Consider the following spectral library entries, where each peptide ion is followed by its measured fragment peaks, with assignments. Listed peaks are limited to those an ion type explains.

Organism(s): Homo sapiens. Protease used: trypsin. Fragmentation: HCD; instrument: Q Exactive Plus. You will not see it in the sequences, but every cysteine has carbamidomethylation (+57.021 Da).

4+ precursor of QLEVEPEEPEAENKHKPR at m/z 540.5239
825.405	7 b7
807.389	17 b7-H2O
779.473	8 y6
603.828	70 y10++ isotope
603.325	69 y10++
599.304	49 b5
594.812	6 y10-NH3++
581.290	41 b5-H2O
554.797	9 y9++
537.329	35 y4
520.934	8 y13+++
490.276	28 y8++
470.259	26 b4
453.239	9 b4-NH3
452.252	9 b4-H2O
402.552	25 y10+++
400.265	34 y3
371.192	31 b3
356.145	46 int(EPE)
354.166	26 b3-NH3
353.180	17 b3-H2O
338.135	24 int(EPE-H2O)
272.171	100 y2
259.092	17 int(EE)
242.149	24 b2
241.082	10 int(EE-H2O)
231.097	7 int(EE-CO)
229.118	10 int(EV)
227.102	75 int(EP)
225.122	9 b2-NH3
214.155	10 a2
209.092	18 int(EP-H2O)
201.123	19 int(EV-CO)
199.108	47 int(EP-CO)
175.119	22 y1
Assignment confidence: very strong